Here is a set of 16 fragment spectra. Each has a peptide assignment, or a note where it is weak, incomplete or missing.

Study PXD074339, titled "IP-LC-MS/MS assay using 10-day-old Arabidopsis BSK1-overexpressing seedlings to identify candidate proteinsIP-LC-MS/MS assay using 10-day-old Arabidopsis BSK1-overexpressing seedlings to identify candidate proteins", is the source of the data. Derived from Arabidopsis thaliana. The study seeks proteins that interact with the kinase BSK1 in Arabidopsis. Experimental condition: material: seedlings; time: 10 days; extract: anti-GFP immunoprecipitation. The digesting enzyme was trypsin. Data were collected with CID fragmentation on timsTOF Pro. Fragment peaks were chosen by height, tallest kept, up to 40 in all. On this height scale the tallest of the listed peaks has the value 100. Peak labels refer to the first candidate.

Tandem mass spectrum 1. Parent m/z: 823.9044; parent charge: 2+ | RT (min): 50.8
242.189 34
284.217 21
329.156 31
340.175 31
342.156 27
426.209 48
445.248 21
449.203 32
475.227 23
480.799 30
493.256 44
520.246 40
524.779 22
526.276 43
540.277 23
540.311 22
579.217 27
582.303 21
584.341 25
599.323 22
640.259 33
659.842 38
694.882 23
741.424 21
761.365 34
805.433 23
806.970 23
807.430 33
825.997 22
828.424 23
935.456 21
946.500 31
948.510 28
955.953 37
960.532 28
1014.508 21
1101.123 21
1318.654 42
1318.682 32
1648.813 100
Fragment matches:
ion	m/z
y2	329.156
y6	828.424
y8	1014.508
b5	520.246
b12	1318.654
b12(2+)	659.842
Best match: ADGYILEGKELEFY
Posterior probability: 40%
Lower-ranked matches: none of these (confidence 60%)

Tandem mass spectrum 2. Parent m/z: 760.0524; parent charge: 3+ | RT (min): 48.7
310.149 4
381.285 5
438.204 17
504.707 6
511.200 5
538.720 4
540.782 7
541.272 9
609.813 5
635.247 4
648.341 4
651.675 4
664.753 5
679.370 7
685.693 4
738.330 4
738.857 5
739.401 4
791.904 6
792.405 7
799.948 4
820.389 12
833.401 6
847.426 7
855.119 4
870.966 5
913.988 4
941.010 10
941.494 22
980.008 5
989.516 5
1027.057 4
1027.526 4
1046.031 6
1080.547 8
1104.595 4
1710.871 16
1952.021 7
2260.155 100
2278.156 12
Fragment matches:
ion	m/z
y6	820.389
y8	1080.547
y8(2+)	540.782
y12(2+)	791.904
y13	1710.871
y16	1952.021
y13-NH3(2+)	847.426
b5-NH3	438.204
b15-H2O(2+)	870.966
y12(2+) isotope	792.405
Best match: QPTAGLQFQQVFLK[Carbamidomethyl]DTDER
Posterior probability: 20%
Lower-ranked matches: QPTAGLQFQQVFLKD[Carbamidomethyl]TDER (confidence 5%); QPTAGLQFQQVFLKDTD[Carbamidomethyl]ER (confidence 5%); QPTAGLQFQQVFLKDTDE[Carbamidomethyl]R (confidence 5%); none of these (confidence 65%)
Positional isomers that this scan does not fully resolve.

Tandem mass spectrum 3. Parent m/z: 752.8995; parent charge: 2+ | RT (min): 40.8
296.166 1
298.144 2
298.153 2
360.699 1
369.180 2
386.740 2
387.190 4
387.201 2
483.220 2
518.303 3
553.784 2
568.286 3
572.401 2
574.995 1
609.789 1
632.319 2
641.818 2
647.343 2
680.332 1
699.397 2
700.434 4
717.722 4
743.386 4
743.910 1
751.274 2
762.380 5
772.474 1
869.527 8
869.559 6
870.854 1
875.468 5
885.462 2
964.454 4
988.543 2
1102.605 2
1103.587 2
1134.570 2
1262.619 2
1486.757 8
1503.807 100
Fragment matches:
ion	m/z
y4	518.303
y5	647.343
y8	988.543
y10	1262.619
precursor-H2O(2+)	743.386
Best match: KLC[Carbamidomethyl]NLLDETIER with an M+1 precursor
Posterior probability: 60%
Lower-ranked matches: none of these (confidence 40%)

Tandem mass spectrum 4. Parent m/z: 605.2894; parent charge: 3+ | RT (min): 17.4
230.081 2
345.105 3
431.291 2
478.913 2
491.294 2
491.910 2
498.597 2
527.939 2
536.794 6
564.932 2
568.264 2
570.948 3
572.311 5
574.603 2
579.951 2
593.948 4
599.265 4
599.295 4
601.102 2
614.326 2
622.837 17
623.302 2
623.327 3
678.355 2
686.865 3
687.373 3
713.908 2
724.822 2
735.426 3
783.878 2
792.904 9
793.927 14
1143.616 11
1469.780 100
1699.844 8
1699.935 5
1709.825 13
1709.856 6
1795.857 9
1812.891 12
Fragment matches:
ion	m/z
y8(2+)	536.794
y9	1143.616
y9(2+)	572.311
y10(2+)	622.837
y11(2+)	686.865
y12	1469.780
y13(2+)	792.904
y14	1699.844
b2	230.081
b3	345.105
y10-NH3(2+)	614.326
y11-NH3(2+)	678.355
precursor-H2O(3+)	599.295
Best match: NDDPQTASRPWDK[Carbamidomethyl]AR
Posterior probability: 55%
Lower-ranked matches: NDDPQTASRPWD[Carbamidomethyl]KAR (confidence 20%); none of these (confidence 25%)
Positional isomers that this scan does not fully resolve.

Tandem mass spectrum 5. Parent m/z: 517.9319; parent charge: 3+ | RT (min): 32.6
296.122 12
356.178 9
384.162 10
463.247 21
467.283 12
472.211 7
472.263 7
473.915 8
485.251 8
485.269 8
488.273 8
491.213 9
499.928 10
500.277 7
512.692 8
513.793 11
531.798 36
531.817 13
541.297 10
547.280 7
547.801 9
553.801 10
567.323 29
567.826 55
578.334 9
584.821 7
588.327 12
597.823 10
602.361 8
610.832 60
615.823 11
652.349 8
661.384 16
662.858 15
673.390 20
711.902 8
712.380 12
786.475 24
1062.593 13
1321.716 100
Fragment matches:
ion	m/z
y4	488.273
y5	673.390
y6	786.475
y8	1062.593
y8(2+)	531.798
y9(2+)	567.323
y10(2+)	610.832
y11	1321.716
y11-H2O(2+)	652.349
b5-H2O	472.211
Best match: ETTSAEFLK[Carbamidomethyl]HFGK
Posterior probability: 35%
Lower-ranked matches: none of these (confidence 65%)

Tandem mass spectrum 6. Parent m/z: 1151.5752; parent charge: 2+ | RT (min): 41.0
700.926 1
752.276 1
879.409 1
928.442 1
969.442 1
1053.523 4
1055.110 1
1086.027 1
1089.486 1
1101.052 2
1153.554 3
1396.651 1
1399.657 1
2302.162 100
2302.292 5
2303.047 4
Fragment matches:
ion	m/z
y9	1053.523
y12	1396.651
b17-H2O(2+)	969.442
Best match: KVVTIDSYEDVPTYSEESLK
Posterior probability: 50%
Lower-ranked matches: none of these (confidence 50%)

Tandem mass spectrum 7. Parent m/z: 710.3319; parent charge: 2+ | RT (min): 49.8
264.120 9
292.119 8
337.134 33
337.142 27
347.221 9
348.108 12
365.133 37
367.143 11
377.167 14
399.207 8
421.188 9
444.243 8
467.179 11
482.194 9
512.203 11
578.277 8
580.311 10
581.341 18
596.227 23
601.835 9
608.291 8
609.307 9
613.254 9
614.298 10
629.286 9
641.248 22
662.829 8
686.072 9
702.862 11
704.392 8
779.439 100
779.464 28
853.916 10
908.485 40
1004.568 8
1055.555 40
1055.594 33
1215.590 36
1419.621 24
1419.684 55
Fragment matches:
ion	m/z
y5	581.341
y7	779.439
y8	908.485
y9	1055.555
y10	1215.590
b2	365.133
b3	512.203
b4	641.248
a2	337.134
a4	613.254
precursor	1419.684
Best match: [Carbamidomethyl]-FC[Carbamidomethyl]FEPTSFTVK
Posterior probability: 35%
Lower-ranked matches: none of these (confidence 65%)

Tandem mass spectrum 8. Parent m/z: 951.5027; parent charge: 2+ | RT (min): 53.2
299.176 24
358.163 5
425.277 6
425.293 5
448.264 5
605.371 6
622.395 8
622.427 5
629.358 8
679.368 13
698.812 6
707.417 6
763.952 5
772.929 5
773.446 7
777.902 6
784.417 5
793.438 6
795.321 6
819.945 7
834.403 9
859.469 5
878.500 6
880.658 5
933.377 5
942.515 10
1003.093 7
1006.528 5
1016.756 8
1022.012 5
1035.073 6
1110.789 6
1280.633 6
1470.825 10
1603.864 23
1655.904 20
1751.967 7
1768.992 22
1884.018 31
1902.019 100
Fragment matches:
ion	m/z
y11	1280.633
y14	1603.864
b3	299.176
b15	1655.904
b16	1768.992
y3-NH3	358.163
b6-NH3	605.371
b15-NH3(2+)	819.945
b16-NH3	1751.967
precursor-H2O(2+)	942.515
precursor	1902.019
Best match: QGIPLITGRFDSLEQLD
Posterior probability: 80%
Lower-ranked matches: none of these (confidence 20%)

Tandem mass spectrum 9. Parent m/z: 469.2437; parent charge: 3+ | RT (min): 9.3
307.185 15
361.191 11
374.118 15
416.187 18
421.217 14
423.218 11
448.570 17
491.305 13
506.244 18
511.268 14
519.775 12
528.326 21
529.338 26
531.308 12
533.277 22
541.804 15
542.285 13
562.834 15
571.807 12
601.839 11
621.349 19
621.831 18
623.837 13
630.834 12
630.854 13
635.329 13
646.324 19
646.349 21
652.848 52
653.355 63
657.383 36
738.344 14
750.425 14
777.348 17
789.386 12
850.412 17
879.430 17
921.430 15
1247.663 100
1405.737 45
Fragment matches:
ion	m/z
y4	528.326
y10	1247.663
y11(2+)	652.848
y9-NH3(2+)	542.285
y11(2+) isotope	653.355
Best match: TGFREGTEAK[Carbamidomethyl]PR
Posterior probability: 35%
Lower-ranked matches: none of these (confidence 65%)

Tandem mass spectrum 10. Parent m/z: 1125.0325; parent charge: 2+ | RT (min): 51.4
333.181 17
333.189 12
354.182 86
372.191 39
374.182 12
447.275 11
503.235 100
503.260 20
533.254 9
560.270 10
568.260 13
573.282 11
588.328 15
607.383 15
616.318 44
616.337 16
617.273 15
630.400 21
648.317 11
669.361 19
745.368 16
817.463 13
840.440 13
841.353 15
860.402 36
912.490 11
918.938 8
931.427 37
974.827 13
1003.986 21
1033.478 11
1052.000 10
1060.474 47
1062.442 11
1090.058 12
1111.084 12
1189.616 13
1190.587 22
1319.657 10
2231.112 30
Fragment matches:
ion	m/z
y3	333.181
y11	1189.616
b3	372.191
b4	503.235
b5	616.318
b6	745.368
b8	931.427
b9	1060.474
b3-H2O	354.182
a5	588.328
Best match: [Carbamidomethyl]-VSQMIEDAEPFEGEALLDAK
Posterior probability: 40%
Lower-ranked matches: none of these (confidence 60%)

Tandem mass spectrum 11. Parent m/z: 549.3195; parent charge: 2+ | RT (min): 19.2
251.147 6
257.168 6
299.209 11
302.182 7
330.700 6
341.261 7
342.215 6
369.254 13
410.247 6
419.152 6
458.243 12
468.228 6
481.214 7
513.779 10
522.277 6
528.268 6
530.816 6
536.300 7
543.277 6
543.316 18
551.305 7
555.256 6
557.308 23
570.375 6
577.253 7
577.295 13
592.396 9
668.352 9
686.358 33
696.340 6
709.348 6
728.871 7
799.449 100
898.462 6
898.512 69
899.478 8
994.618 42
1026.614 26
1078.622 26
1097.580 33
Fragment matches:
ion	m/z
y4	458.243
y5	557.308
y6	686.358
y7	799.449
y8	898.512
y9	1026.614
b3	299.209
y6-H2O	668.352
int(KVI)	341.261
Best match: AKVIEVEGPR
Posterior probability: 99%
Calculated monoisotopic mass: 1096.6241 Da; Precursor error: +0.4 ppm; Specificity: one end was not made by the enzyme

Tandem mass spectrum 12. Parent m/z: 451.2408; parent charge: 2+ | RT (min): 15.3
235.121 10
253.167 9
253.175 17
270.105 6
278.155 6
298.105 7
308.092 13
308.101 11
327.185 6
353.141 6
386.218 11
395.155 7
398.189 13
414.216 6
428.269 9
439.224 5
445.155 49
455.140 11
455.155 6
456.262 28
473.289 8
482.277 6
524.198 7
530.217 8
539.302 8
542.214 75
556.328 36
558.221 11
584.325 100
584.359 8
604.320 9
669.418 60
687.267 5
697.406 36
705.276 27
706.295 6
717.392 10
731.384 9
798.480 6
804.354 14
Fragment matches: no assignments
Best match: unidentified

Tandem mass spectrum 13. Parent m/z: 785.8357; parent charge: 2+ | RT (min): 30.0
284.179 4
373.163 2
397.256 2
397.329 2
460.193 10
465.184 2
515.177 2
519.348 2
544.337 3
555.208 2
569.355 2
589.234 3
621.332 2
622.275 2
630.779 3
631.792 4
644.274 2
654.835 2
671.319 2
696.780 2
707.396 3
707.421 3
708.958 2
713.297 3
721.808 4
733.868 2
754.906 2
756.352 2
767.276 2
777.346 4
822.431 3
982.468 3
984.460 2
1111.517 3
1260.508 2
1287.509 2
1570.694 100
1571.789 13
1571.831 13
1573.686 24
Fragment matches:
ion	m/z
y2	284.179
y3	397.256
y4	544.337
y5	707.396
y6	822.431
y7	982.468
y8	1111.517
b3	373.163
b4	460.193
b5	589.234
b10	1287.509
b10(2+)	644.274
precursor-NH3(2+)	777.346
Best match: C[Pyro-carbamidomethyl]TKSEC[Carbamidomethyl]DYFLHK
Posterior probability: 40%
Lower-ranked matches: none of these (confidence 60%)

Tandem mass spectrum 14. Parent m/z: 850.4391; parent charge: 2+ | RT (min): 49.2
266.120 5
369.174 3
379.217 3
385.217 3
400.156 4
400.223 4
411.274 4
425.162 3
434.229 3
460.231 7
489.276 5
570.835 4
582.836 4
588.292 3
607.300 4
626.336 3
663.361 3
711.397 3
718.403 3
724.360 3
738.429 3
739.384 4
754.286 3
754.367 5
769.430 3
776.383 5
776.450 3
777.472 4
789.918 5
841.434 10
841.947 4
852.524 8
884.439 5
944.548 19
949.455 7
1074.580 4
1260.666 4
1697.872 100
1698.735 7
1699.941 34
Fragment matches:
ion	m/z
y6	663.361
y7	776.450
y9	944.548
precursor	1697.872
Best match: FDSKFEPALGQVFGR with an M+2 precursor
Posterior probability: 55%
Lower-ranked matches: none of these (confidence 45%)

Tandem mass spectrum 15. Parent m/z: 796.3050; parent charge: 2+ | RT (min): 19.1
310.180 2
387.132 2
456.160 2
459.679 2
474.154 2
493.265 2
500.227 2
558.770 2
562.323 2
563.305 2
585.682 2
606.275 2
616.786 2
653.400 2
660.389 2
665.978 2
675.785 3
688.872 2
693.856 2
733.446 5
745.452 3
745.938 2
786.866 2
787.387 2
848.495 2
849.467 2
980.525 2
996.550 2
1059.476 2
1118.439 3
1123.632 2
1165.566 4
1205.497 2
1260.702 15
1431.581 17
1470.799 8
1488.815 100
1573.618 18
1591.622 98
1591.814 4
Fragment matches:
ion	m/z
y2	310.180
y8	1118.439
y9	1205.497
y11	1431.581
b3	387.132
b4-H2O	456.160
precursor	1591.622
Best match: C[Carbamidomethyl]PESNTC[Carbamidomethyl]C[Carbamidomethyl]C[Carbamidomethyl]LYK
Posterior probability: 75%
Lower-ranked matches: none of these (confidence 25%)

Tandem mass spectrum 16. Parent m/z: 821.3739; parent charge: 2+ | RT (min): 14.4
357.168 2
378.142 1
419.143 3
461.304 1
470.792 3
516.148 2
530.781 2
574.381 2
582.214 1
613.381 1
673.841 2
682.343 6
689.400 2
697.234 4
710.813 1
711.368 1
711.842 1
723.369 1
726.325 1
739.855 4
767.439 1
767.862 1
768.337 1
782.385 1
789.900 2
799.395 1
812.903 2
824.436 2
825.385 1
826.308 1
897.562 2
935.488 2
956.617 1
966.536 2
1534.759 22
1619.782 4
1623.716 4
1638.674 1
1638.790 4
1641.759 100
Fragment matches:
ion	m/z
y6	689.400
y9(2+)	530.781
b5	582.214
b6	697.234
b12-H2O(2+)	710.813
Best match: YDTSDDQQDITRGK
Posterior probability: 35%
Lower-ranked matches: none of these (confidence 65%)